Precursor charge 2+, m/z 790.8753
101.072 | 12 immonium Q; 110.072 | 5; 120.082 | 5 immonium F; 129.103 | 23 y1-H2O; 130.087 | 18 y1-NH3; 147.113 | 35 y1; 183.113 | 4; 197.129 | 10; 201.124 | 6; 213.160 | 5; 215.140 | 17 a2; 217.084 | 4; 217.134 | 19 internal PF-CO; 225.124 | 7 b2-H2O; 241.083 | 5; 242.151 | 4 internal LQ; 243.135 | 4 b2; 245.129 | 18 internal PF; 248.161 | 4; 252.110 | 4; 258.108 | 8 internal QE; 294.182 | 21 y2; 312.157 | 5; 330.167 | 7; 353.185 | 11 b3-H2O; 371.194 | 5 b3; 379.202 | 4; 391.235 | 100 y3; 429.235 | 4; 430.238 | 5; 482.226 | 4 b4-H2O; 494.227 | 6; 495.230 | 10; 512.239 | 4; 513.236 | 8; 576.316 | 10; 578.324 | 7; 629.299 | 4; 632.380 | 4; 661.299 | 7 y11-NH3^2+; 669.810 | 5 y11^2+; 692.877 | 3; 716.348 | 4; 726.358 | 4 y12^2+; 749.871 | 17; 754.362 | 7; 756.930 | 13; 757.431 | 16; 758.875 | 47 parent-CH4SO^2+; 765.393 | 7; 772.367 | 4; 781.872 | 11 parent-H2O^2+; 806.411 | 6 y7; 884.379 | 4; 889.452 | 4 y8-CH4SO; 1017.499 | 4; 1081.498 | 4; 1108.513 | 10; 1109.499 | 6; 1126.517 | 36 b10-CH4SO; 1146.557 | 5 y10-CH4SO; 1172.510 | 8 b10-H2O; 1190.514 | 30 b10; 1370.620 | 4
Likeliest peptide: ELQEQM[Oxidation]SRGDPFK, very strong, 99%
Modified residues: oxidation on M6 | Chemical formula: C66H105N19O24S | Calculated monoisotopic mass: 1579.7301 Da | Precursor error: +3.8 ppm | Explained intensity: 68% | From protein: eIF5-mimic protein 2 (BZW1, Q7L1Q6) | Species: Homo sapiens | Neutral mass: 1579.736 Da

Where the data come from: The sample derives from Homo sapiens. Sample conditions: method: Q Exactive, LC-MS/MS. The protease here was trypsin. Fragmentation mode: HCD.